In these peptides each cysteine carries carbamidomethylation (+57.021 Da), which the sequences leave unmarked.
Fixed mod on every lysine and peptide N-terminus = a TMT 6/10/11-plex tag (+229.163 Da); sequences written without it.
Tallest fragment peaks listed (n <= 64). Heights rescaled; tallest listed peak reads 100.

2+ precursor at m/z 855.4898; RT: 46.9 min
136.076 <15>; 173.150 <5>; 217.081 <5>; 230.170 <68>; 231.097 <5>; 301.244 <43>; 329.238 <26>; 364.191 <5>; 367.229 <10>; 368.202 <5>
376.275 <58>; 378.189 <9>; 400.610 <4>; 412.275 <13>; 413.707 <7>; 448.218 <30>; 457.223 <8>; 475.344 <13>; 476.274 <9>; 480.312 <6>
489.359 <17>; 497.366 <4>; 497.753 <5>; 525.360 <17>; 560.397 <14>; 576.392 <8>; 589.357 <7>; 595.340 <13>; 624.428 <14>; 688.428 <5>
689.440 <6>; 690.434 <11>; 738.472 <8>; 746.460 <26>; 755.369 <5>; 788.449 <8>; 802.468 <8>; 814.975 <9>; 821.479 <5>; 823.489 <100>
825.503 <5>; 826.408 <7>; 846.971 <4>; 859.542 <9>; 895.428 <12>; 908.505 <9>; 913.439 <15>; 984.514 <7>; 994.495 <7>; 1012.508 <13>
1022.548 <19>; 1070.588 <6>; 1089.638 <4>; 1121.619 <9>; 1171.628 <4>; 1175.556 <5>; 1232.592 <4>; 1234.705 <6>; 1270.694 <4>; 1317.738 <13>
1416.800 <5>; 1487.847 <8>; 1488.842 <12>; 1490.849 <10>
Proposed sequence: VM(+15.99)LVNSMNTVK, high, 99%
Mods: oxidation on M2 | Explained intensity: 59% | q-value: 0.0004 | Protein's organism: Rattus norvegicus | Residues the ladder does not order: none
Peak annotations: 230.170 = intact tag | 301.244 = a1 | 329.238 = b1 | 376.275 = y1 | 412.275 = b2-CH4SO | 475.344 = y2 | 476.274 = b2 | 525.360 = b3-CH4SO | 576.392 = y3 | 589.357 = b3 | 624.428 = b4-CH4SO | 688.428 = b4 | 690.434 = y4 | 738.472 = b5-CH4SO | 802.468 = b5 | 821.479 = y5 | 823.489 = precursor-CH4SO^2+ | 825.503 = b6-CH4SO | 846.971 = precursor-NH3^2+ | 908.505 = y6 | 1022.548 = y7 | 1070.588 = b8-CH4SO | 1121.619 = y8 | 1171.628 = b9-CH4SO | 1234.705 = y9 | 1270.694 = b10-CH4SO | 1317.738 = y10-CH4SO

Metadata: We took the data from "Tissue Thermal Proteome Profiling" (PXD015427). This sample is of Rattus norvegicus origin. Protease used: trypsin. The measurements used Q Exactive as the mass spectrometer and HCD for fragmentation.